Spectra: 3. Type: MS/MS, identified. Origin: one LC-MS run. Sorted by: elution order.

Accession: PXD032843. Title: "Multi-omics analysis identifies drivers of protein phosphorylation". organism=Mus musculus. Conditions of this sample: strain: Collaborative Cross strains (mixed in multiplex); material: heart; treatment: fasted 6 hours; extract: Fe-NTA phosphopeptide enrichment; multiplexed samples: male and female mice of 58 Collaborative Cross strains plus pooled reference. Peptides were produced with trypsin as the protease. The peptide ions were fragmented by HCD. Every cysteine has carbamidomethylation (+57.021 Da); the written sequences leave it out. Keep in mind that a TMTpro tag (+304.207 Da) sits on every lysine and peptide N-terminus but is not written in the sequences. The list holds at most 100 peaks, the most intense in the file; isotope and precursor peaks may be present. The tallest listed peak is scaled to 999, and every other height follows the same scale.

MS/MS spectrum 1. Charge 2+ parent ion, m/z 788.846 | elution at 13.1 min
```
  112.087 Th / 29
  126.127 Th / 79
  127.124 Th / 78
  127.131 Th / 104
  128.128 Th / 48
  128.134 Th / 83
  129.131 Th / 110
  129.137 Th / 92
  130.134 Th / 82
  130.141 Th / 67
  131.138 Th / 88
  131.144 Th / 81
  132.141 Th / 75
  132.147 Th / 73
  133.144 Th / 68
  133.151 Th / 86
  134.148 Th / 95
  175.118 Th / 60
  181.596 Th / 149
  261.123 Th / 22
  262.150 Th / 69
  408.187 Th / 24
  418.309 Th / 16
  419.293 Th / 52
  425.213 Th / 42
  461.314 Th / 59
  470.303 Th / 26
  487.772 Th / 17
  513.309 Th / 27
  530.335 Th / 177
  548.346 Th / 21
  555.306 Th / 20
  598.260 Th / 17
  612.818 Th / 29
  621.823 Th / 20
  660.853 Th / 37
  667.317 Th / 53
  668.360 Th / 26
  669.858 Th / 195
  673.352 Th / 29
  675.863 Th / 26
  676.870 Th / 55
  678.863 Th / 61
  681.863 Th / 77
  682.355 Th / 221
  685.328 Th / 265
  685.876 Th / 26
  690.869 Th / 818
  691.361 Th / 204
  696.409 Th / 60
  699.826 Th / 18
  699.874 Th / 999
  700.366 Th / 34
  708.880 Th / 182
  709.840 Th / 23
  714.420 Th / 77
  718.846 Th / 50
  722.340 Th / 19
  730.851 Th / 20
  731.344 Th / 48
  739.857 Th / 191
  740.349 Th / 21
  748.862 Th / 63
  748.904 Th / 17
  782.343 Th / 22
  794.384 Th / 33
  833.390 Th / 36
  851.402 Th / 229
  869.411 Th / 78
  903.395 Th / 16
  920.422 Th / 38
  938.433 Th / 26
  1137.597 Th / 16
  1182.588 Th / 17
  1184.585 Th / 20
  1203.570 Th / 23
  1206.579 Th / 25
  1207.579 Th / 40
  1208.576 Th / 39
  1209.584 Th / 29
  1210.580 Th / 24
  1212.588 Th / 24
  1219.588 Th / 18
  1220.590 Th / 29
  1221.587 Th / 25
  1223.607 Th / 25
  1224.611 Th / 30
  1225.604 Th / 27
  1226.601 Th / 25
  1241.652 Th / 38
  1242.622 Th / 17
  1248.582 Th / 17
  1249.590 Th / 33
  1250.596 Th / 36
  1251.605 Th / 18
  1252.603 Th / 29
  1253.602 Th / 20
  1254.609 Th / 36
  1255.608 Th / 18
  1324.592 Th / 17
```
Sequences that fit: {"RS(+79.97)PS(+79.97)PYYSR": 0.98}
Modifications: phosphorylation on S2 and phosphorylation on S4
Measured neutral mass: 1575.677 Da
Order taken from the database: S2-S4, P5-Y6
Identified fragments: immonium R-NH3 at 112.087, reporter ion at 126.127, reporter ion at 127.124, reporter ion at 127.131, reporter ion at 128.128, reporter ion at 128.134, reporter ion at 129.131, reporter ion at 129.137, reporter ion at 130.134, reporter ion at 130.141, reporter ion at 131.138, reporter ion at 131.144, reporter ion at 132.141, reporter ion at 132.147, reporter ion at 133.144, reporter ion at 133.151, reporter ion at 134.148, y(1) at 175.118, y(2) at 262.150, y(3)-NH3 at 408.187, y(3) at 425.213, b(1) at 461.314, b(2)-H3PO4 at 530.335, y(5)-H2O at 667.317, y(5) at 685.328, parent-H3PO4 2+ at 739.857, b(4)-H3PO4 at 794.384, y(7)-H3PO4 at 851.402

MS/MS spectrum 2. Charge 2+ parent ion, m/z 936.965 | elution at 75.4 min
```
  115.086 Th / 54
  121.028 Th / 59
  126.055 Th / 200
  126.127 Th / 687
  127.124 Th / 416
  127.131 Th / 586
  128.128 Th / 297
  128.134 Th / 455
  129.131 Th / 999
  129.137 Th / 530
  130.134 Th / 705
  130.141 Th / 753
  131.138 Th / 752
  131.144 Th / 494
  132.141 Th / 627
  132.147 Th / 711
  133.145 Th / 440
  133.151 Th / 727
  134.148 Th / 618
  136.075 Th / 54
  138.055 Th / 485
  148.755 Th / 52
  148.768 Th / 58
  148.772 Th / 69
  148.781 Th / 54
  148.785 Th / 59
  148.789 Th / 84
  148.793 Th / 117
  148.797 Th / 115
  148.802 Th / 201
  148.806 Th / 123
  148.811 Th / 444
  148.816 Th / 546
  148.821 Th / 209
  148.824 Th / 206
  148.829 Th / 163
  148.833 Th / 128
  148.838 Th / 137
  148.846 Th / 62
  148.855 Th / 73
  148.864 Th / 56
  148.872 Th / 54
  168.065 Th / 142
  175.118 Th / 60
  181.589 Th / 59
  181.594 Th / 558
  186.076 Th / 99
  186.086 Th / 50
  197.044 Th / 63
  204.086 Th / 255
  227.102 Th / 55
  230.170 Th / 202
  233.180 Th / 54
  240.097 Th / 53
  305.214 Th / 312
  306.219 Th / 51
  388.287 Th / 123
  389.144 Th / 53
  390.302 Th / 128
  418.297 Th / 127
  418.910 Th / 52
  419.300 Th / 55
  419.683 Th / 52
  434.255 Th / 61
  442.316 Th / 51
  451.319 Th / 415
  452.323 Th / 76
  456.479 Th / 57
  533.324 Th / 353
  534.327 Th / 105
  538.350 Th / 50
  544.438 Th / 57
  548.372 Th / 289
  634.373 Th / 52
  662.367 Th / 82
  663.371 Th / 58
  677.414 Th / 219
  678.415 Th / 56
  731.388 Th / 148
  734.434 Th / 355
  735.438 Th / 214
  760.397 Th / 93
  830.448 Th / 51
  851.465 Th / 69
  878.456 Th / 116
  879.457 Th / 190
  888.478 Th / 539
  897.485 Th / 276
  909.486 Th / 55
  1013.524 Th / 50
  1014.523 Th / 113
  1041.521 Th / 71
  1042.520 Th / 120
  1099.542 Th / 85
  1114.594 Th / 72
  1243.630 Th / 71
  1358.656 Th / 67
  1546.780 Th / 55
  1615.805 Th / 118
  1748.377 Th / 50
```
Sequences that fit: {"LDES(+79.97)FYGPEK": 0.99}
Modifications: phosphorylation on S4
Protein: Cardiomyopathy-associated protein 5 (Cmya5, Q70KF4)
Measured neutral mass: 1871.915 Da
Order taken from the database: S4-Y6, P8-E9
Identified fragments: reporter ion at 126.127, reporter ion at 127.124, reporter ion at 127.131, reporter ion at 128.128, reporter ion at 128.134, reporter ion at 129.131, reporter ion at 129.137, reporter ion at 130.134, reporter ion at 130.141, reporter ion at 131.138, reporter ion at 131.144, reporter ion at 132.141, reporter ion at 132.147, reporter ion at 133.145, reporter ion at 133.151, reporter ion at 134.148, immonium Y at 136.075, cleaved tag at 305.214, cleaved tag isotope at 306.219, a(1) at 390.302, b(1) at 418.297, b(1) isotope at 419.300, y(1) at 451.319, y(1) isotope at 452.323, b(2) at 533.324, b(2) isotope at 534.327, a(3) at 634.373, b(3) at 662.367, b(3) isotope at 663.371, y(3) at 677.414, y(3) isotope at 678.415, b(4)-H3PO4 at 731.388, y(4) at 734.434, y(4) isotope at 735.438, b(5)-H3PO4 at 878.456, b(6)-H3PO4 at 1041.521

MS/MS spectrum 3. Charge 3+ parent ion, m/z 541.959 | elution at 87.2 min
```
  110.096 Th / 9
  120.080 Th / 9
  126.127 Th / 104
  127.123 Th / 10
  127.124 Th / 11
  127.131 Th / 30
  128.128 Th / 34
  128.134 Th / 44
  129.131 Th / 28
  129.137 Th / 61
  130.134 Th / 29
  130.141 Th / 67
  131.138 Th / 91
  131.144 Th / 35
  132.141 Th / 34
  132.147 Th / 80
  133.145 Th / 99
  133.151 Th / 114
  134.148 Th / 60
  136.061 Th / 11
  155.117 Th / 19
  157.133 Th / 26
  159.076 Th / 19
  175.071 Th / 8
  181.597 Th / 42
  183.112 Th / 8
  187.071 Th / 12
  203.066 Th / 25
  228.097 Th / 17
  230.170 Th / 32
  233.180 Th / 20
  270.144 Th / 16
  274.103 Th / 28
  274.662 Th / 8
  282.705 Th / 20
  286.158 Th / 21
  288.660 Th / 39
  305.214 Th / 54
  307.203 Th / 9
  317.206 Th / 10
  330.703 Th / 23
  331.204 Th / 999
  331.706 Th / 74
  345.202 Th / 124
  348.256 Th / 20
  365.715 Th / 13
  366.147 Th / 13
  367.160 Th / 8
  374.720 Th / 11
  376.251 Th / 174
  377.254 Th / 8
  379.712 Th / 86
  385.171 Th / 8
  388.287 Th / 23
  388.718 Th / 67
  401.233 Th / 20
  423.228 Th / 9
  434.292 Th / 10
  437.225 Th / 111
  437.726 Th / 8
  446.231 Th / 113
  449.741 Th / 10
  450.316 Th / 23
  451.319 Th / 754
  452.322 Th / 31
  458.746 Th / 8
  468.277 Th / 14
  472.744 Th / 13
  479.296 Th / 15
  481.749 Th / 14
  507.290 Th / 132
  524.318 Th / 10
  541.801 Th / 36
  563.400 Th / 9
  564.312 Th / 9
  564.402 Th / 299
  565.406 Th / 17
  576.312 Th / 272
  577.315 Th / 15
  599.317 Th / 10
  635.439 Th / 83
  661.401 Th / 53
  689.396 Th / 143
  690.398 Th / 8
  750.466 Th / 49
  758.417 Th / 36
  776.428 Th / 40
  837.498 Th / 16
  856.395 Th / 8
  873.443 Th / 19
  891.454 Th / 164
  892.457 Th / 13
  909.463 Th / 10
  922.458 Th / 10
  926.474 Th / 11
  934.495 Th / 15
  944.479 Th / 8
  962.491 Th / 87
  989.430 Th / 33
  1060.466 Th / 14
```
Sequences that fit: {"AMS(+79.97)LSDALK": 0.99}
Modifications: phosphorylation on S3
Protein: Perilipin-1 (Plin1, Q8CGN5)
Measured neutral mass: 1622.855 Da
Order taken from the database: S3-L4
Identified fragments: reporter ion at 126.127, reporter ion at 127.123, reporter ion at 127.124, reporter ion at 127.131, reporter ion at 128.128, reporter ion at 128.134, reporter ion at 129.131, reporter ion at 129.137, reporter ion at 130.134, reporter ion at 130.141, reporter ion at 131.138, reporter ion at 131.144, reporter ion at 132.141, reporter ion at 132.147, reporter ion at 133.145, reporter ion at 133.151, reporter ion at 134.148, DA-CO internal at 159.076, SD-CO internal at 175.071, DA internal at 187.071, SD internal at 203.066, SDA internal at 274.103, y(2) 2+ at 282.705, cleaved tag at 305.214, a(1) at 348.256, b(1) at 376.251, b(1) isotope at 377.254, y(1)-NH3 at 434.292, y(1) at 451.319, y(1) isotope at 452.322, a(2) at 479.296, b(2) at 507.290, y(2) at 564.402, y(2) isotope at 565.406, b(3)-H3PO4 at 576.312, b(3)-H3PO4 isotope at 577.315, y(3) at 635.439, b(4)-H3PO4 at 689.396, b(4)-H3PO4 isotope at 690.398, y(4) at 750.466, b(5)-H3PO4 at 776.428, y(5) at 837.498, b(5)-H2O at 856.395, b(6)-H3PO4 at 891.454, b(6)-H3PO4 isotope at 892.457, b(7)-H3PO4 at 962.491, b(6) at 989.430, b(7) at 1060.466